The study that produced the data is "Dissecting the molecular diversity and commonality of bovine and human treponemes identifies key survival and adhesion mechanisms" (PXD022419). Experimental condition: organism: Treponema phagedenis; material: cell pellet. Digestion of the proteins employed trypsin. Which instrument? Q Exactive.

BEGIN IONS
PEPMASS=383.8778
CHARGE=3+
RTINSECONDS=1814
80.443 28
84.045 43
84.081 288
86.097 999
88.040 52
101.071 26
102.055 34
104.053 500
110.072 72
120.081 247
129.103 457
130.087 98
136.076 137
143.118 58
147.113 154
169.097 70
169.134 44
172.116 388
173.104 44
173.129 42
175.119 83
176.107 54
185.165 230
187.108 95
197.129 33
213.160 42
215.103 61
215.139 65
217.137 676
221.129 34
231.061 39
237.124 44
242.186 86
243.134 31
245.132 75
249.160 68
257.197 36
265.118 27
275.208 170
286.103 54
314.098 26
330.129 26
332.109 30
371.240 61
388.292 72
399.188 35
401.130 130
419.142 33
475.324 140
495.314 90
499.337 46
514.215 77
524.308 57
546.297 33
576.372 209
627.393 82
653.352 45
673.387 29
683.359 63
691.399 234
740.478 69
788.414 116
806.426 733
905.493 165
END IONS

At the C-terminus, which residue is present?
Lysine, i.e. K.

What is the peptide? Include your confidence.
MIVDDTSLKK
Chance of being right: 99%

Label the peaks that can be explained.
immonium K-NH3 at 84.08, immonium L/I at 86.10, immonium D at 88.04, immonium M at 104.05, y1-H2O at 129.10, y1-NH3 at 130.09, y1 at 147.11, int IV-CO at 185.17, int VD-CO at 187.11, int IV at 213.16, int VD at 215.10, a2 at 217.14, int DD at 231.06, int LK at 242.19, b2 at 245.13, y2-H2O at 257.20, y2 at 275.21, int DDT-H2O at 314.10, int VDD at 330.13, int DDT at 332.11, y3 at 388.29, int DDTS at 419.14, y4 at 475.32, y5 at 576.37, y6-H2O at 673.39, y6 at 691.40, y7-H2O at 788.41, y7 at 806.43, y8 at 905.49

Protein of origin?
Tetratricopeptide repeat protein (FUT82_11680, A0AAE6IV90, Treponema phagedenis), residues 476 to 485 (not unique: other genes encoding it, 1).

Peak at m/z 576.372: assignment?
m/z 576.372 is due to y5, that is, the last 5 residues (TSLKK), charge 1+.